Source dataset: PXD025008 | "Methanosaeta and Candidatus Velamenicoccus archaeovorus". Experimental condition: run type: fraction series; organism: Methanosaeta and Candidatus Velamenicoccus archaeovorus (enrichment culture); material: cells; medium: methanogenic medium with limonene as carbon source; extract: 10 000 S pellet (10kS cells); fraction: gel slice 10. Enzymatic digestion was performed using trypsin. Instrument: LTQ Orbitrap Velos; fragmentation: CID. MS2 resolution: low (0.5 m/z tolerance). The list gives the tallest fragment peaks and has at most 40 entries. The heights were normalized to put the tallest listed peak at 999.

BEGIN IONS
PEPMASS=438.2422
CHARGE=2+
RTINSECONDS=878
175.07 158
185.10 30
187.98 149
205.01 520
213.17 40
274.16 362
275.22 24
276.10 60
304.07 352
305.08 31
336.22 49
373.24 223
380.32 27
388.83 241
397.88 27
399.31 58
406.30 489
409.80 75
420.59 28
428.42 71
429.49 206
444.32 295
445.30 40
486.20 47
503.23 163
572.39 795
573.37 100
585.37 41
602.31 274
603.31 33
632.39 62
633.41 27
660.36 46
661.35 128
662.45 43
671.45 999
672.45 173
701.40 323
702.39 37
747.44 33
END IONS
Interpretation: GM[Oxidation]VQAVVR (secure, 99%)
Chemical formula: C36H66N12O11S
Calculated monoisotopic mass: 874.4695 Da
Error: +0.4 ppm
Share of listed intensity explained: 77%
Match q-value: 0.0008
Order taken from the database: none
Peak identities: 671.45 y6, 572.39 y5, 205.01 b2, 274.16 y2, 304.07 b3, 701.40 b7, 444.32 y4, 602.31 b6, 373.24 y3, 429.49 p-H2O^2, 672.45 y6+i, 503.23 b5, 175.07 y1, 573.37 y5+i, 409.80 y7^2, 276.10 a3, 336.22 y6^2, 486.20 b5-NH3, 585.37 b6-NH3, 445.30 y4+i, 702.39 b7+i, 603.31 b6+i